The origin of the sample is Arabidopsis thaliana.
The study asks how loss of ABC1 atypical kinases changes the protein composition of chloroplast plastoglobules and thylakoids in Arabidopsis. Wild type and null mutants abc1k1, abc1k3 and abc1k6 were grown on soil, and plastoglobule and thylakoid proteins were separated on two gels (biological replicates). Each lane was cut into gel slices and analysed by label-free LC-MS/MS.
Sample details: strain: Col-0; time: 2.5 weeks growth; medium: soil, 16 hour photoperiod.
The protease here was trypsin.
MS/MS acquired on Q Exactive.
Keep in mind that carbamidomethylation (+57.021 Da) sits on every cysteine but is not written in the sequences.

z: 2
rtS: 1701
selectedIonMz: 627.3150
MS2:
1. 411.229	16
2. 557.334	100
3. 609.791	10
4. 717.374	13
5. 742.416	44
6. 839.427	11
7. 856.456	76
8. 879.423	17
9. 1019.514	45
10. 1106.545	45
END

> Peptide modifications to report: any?
No, none to report.

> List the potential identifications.
FSYNGQPAEIK
Confidence: very strong
Other candidates: nothing close

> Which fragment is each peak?
internal PAEI at 411.229, y5 at 557.334, y7 at 742.416, y8-NH3 at 839.427, y8 at 856.456, y9 at 1019.514, y10 at 1106.545

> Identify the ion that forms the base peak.
The peak at m/z 557.334 belongs to y5, i.e. the last 5 residues (PAEIK), charge 1+.

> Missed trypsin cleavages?
No site was missed.